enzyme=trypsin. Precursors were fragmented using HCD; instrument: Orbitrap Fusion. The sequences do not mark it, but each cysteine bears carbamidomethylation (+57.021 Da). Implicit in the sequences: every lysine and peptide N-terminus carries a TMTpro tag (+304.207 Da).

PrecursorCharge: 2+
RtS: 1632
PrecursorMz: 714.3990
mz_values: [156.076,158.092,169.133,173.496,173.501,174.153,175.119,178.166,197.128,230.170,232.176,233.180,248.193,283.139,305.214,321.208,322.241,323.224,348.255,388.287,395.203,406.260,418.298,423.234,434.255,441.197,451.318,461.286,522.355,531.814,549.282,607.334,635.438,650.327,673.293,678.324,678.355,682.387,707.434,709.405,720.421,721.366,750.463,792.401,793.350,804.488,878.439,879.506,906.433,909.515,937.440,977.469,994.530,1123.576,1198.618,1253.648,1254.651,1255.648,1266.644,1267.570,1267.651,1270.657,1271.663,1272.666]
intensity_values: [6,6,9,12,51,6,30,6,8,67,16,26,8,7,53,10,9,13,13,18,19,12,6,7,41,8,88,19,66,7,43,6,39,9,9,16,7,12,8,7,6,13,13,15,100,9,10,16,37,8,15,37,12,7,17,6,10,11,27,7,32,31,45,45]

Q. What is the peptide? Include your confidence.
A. EDEDIAK
Confidence: 99%

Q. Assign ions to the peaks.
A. 305.214 is tag ion | 406.260 is a1 | 434.255 is b1 | 451.318 is y1 | 522.355 is y2 | 549.282 is b2 | 635.438 is y3 | 650.327 is a3 | 678.324 is b3 | 750.463 is y4 | 793.350 is b4 | 878.439 is a5 | 879.506 is y5 | 906.433 is b5 | 977.469 is b6 | 994.530 is y6

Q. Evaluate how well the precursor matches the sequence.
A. Theory gives m/z 714.3973; the error is then +2.4 ppm.

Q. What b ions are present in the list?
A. b1, b2, b3, b4, b5 and b6.